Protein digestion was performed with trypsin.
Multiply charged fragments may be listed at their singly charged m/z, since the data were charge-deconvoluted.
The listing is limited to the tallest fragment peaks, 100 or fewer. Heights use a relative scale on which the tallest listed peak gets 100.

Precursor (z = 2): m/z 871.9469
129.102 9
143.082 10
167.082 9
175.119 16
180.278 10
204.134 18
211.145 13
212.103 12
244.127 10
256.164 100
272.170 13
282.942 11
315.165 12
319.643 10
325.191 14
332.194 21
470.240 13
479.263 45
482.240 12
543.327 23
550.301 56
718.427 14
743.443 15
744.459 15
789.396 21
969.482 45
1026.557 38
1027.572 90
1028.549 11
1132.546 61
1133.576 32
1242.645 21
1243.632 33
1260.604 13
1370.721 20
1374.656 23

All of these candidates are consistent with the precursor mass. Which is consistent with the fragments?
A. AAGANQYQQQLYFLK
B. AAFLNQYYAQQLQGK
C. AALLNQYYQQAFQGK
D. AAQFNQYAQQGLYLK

C, sequence AALLNQYYQQAFQGK. For the b and y ions, the match counts are 1 for A, 3 for B, 10 for C and 1 for D.

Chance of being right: 99%
Assigned peaks: b3 = 256.164 | y9 = 1132.546 | y5 = 550.301 | y4 = 479.263 | y8 = 969.482 | y11 = 1374.656 | y7-NH3 = 789.396 | y3 = 332.194 | y2 = 204.134 | y10 = 1260.604 | y3-NH3 = 315.165 | b2 = 143.082 | y1-H2O = 129.102